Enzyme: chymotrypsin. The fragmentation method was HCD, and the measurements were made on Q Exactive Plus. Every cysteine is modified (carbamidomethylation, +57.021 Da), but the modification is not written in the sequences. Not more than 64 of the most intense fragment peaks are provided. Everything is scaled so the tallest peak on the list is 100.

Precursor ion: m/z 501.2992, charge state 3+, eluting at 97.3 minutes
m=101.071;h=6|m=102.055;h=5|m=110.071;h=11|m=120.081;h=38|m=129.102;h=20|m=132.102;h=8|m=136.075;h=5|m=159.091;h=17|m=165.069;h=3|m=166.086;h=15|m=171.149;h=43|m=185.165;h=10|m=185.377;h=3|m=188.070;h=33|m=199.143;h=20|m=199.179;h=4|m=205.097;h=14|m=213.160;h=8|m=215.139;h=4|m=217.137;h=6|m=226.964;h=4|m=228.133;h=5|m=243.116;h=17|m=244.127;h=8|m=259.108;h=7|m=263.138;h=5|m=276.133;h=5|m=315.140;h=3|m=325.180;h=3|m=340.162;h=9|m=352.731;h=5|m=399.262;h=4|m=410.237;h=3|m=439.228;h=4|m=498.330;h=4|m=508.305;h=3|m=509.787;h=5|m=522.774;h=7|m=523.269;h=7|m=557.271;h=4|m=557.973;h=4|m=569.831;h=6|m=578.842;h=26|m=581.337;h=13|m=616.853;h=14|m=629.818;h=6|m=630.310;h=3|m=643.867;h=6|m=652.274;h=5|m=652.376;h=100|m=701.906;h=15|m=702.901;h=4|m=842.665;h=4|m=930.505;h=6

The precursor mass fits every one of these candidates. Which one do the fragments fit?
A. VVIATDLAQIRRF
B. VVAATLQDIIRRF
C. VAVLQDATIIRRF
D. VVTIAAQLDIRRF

Which one? B, VVAATLQDIIRRF. b and y ions matched to peaks: 5 for A, 8 for B, 4 for C and 6 for D.

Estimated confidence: confident, 99%
Peaks accounted for:
166.09  y1
352.73  y5^2
410.24  y6^2
581.34  y9^2
616.85  y10^2
652.38  y11^2
701.91  y12^2
199.14  b2
930.51  y7-NH3
643.87  y11-NH3^2
171.15  a2
215.14  internal TL
244.13  internal AAT
101.07  Q immonium
120.08  F immonium